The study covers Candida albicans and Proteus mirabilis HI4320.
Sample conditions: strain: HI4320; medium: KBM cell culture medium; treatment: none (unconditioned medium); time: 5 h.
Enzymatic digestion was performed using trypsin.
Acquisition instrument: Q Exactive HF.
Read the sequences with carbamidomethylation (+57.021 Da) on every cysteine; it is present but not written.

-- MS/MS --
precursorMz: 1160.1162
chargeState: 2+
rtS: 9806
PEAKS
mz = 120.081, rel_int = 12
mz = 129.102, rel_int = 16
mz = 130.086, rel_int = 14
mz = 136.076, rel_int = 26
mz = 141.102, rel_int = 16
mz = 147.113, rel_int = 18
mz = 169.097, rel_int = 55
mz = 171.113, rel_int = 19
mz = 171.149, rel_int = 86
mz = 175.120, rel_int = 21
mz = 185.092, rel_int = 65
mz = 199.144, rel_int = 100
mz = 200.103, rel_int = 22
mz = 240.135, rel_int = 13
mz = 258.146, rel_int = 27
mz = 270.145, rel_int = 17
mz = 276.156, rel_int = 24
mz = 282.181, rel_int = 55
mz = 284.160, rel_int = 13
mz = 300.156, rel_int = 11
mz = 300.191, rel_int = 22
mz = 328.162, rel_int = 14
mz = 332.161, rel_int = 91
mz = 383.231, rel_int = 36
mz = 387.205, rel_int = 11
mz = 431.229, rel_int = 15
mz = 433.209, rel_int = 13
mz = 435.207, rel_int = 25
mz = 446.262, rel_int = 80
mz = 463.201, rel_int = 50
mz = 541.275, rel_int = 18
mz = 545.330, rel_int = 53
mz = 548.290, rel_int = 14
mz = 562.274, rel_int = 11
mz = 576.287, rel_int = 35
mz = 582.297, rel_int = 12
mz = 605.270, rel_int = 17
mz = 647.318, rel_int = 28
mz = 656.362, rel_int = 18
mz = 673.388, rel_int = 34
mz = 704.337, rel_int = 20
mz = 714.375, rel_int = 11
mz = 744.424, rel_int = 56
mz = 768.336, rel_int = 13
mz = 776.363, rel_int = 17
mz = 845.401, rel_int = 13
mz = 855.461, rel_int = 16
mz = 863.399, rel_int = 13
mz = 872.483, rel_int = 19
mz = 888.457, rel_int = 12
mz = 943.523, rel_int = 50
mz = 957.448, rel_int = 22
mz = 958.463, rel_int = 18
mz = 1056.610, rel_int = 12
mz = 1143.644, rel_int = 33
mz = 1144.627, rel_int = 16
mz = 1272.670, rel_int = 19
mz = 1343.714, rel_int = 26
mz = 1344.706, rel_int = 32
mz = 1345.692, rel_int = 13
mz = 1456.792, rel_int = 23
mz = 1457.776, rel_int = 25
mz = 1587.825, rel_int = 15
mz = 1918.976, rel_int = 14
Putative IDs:
* VVTTPAYMLAESIAQAQVGIEK - secure
PTMs: none | Formula: C103H171N25O33S | Theoretical neutral mass: 2318.2192 Da | Error: -0.6 ppm | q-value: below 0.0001 | Organism: Proteus mirabilis
Identified fragments:
m/z 129.10: y1-H2O
m/z 130.09: y1-NH3
m/z 136.08: Y immonium
m/z 141.10: int PA-CO
m/z 147.11: y1
m/z 169.10: int PA
m/z 171.11: int GI
m/z 171.15: a2
m/z 199.14: b2
m/z 200.10: int AQ
m/z 258.15: y2-H2O
m/z 270.15: int TPA
m/z 276.16: y2
m/z 282.18: b3-H2O
m/z 300.16: int TTP
m/z 300.19: b3
m/z 328.16: int QAQ
m/z 332.16: int PAY
m/z 383.23: b4-H2O
m/z 433.21: int TPAY
m/z 446.26: y4
m/z 463.20: int PAYM
m/z 545.33: y5
m/z 576.29: int PAYML
m/z 647.32: int PAYMLA
m/z 656.36: y6-NH3
m/z 673.39: y6
m/z 714.38: b7-H2O
m/z 744.42: y7
m/z 855.46: y8-NH3
m/z 872.48: y8
m/z 943.52: y9
m/z 1056.61: y10
m/z 1143.64: y11
m/z 1272.67: y12
m/z 1343.71: y13
m/z 1456.79: y14
m/z 1587.83: y15
m/z 1918.98: y18